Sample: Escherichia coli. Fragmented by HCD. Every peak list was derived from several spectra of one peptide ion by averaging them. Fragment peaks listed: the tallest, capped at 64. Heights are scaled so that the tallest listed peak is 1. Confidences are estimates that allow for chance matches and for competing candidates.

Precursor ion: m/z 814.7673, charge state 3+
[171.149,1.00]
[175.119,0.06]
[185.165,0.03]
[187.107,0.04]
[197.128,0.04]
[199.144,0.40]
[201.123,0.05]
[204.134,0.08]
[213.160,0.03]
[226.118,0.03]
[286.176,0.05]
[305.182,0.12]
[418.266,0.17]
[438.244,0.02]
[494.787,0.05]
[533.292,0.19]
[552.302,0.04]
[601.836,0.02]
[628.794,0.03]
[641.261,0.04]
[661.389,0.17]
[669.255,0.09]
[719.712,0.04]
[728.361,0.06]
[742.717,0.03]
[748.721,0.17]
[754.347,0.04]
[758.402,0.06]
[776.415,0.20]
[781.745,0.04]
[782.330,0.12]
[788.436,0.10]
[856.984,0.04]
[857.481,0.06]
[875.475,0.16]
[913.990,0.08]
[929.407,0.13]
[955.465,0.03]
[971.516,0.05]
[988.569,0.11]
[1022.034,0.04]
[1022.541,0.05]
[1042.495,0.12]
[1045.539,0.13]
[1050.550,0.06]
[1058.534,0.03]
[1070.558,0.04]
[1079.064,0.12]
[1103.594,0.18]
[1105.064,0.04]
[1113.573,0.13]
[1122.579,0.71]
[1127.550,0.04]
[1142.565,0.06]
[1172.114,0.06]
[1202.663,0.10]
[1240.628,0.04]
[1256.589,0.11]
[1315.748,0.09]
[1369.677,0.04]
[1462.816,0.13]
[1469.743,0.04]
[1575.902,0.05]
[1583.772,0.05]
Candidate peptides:
- VVSGGTDNHLFLVDLVDKN[Deamidated]LTGK (near certain)
Modifications: deamidation on N19 | Explained intensity: 78% | Bond coverage: 20 of 22 | Order not fixed by the main ion series: D7-N8, G22-K23
Matched peaks: 171.149 is a(2), 1122.579 is y(21)^2, 199.144 is b(2), 776.415 is y(7), 533.292 is y(5), 1103.594 is y(10), 748.721 is y(21)^3, 418.266 is y(4), 661.389 is y(6), 875.475 is y(8), 1113.573 is y(21)-18^2, 1462.816 is y(13), 1079.064 is y(20)^2, 305.182 is y(3), 988.569 is y(9), 1202.663 is y(11), 1315.748 is y(12), 204.134 is y(2), 1050.550 is y(19)^2, 1172.114 is y(22)^2, 758.402 is y(7)-18, 857.481 is y(8)-18, 1022.541 is y(18)^2+i, 1575.902 is y(14), 201.123 is y(4)-17^2, 494.787 is y(9)^2, 971.516 is y(17)^2, 286.176 is b(3), 187.107 is y(2)-17, 1240.628 is b(12), 1070.558 is y(20)-17^2, 781.745 is y(22)^3, 856.984 is y(15)^2, 1022.034 is y(18)^2, 719.712 is y(20)^3, 1127.550 is b(11), 552.302 is y(10)^2, 185.165 is int(LV-28), 213.160 is int(LV), 438.244 is y(8)^2, 601.836 is y(11)^2